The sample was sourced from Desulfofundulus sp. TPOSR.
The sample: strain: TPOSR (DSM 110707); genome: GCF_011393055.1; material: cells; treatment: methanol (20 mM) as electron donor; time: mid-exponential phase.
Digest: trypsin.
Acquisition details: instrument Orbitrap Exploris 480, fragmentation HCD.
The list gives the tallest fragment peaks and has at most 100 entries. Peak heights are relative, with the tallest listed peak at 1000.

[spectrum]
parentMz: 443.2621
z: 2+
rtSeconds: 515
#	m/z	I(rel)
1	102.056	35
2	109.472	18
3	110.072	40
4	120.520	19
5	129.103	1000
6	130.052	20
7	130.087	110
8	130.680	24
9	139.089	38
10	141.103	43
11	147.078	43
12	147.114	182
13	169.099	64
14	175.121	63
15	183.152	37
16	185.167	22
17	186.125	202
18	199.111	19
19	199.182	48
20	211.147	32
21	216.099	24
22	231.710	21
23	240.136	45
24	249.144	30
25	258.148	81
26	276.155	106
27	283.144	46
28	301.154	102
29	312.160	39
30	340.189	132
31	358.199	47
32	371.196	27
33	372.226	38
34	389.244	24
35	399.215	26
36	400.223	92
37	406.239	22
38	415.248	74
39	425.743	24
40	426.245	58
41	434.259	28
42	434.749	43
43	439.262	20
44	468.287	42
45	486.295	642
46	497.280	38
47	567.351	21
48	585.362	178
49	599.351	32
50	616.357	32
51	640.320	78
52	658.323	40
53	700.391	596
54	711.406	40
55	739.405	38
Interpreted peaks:
m/z 147.114: y(1)
m/z 276.155: y(2)
m/z 389.244: y(3)
m/z 486.295: y(4)
m/z 585.362: y(5)
m/z 700.391: y(6)
m/z 186.125: b(2)
m/z 301.154: b(3)
m/z 400.223: b(4)
m/z 497.280: b(5)
m/z 249.144: b(5)²⁺
m/z 739.405: b(7)
m/z 129.103: y(1)-H2O
m/z 130.087: y(1)-NH3
m/z 258.148: y(2)-H2O
m/z 468.287: y(4)-H2O
m/z 567.351: y(5)-H2O
m/z 406.239: y(7)-NH3²⁺
m/z 169.099: b(2)-NH3
m/z 283.144: b(3)-H2O
m/z 240.136: b(5)-H2O²⁺
m/z 372.226: a(4)
m/z 711.406: a(7)
m/z 434.259: p-H2O²⁺
m/z 434.749: p-NH3²⁺
m/z 183.152: int PL-CO
m/z 211.147: int PL
m/z 312.160: int DVP
m/z 340.189: int PLE
m/z 439.262: int VPLE
m/z 102.056: Imm-E
Likeliest peptide: GKDVPLEK [good, 90%]
Chemical formula: C39H68N10O13; Intensity explained: 82%; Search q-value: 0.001; Peptide ends: one end was not made by the enzyme; Stretches of unproven order: G1-K2